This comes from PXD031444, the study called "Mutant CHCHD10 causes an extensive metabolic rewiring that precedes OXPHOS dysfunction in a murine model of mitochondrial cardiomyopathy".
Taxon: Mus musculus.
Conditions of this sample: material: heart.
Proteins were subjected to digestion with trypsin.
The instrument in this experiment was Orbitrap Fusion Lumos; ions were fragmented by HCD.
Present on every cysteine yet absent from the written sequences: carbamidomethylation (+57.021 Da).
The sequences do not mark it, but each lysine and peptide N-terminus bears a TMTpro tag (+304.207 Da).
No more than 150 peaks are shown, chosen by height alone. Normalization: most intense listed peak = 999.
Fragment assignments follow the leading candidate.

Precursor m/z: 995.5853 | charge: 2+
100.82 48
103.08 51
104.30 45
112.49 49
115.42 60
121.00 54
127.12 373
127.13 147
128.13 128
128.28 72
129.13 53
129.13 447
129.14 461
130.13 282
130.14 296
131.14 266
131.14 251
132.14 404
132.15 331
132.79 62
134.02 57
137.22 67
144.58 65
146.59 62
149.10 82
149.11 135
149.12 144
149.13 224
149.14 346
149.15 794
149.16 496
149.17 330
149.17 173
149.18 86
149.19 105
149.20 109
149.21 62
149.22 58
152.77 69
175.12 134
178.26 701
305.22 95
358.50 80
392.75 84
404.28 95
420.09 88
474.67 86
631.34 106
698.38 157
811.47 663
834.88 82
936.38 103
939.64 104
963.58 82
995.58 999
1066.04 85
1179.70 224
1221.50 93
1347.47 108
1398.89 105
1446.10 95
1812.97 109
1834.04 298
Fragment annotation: 175.12: y_1; 698.38: y_6; 811.47: y_7; 404.28: b_1; 1179.70: b_5; 995.58: precursor 2+; 305.22: intact tag; 127.12: reporter ion; 127.13: reporter ion; 128.13: reporter ion; 129.13: reporter ion; 129.13: reporter ion; 129.14: reporter ion; 130.13: reporter ion; 130.14: reporter ion; 131.14: reporter ion; 131.14: reporter ion; 132.14: reporter ion; 132.15: reporter ion
Peptide: VNNKDLPSPIER (prob. 90%)
Mods: only the fixed ones
Elemental formula: C75[13C]14H150N20[15N]4O26
Monoisotopic mass: 1989.1504 Da
Error: +2.8 ppm
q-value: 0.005
Order not shown by the fragments: N2-D5, P7-E11